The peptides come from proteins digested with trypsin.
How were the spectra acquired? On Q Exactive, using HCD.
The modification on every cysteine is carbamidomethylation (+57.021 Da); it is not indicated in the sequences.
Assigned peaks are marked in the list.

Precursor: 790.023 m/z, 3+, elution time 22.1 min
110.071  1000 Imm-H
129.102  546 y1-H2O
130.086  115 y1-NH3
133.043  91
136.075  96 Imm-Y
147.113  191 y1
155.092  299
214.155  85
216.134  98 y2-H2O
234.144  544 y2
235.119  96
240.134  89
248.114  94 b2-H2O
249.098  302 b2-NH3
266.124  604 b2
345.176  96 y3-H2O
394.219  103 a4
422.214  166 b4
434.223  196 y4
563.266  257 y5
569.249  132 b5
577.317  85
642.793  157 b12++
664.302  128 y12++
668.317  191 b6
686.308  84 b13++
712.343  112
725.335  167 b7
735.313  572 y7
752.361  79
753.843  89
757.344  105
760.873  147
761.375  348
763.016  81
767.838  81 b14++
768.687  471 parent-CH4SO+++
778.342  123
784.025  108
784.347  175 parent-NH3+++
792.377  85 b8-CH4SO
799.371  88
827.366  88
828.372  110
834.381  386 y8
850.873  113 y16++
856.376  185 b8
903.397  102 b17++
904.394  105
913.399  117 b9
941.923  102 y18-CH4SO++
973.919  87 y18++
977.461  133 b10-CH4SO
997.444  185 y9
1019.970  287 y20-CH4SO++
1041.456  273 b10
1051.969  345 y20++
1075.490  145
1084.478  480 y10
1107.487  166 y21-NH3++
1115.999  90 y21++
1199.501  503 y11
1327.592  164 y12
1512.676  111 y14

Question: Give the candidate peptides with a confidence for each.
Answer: HQGVM[+15.9949]VGMGQKDSYVGDEAQ[+0.9840]SK
Confidence in the match: secure
Runners-up: none in contention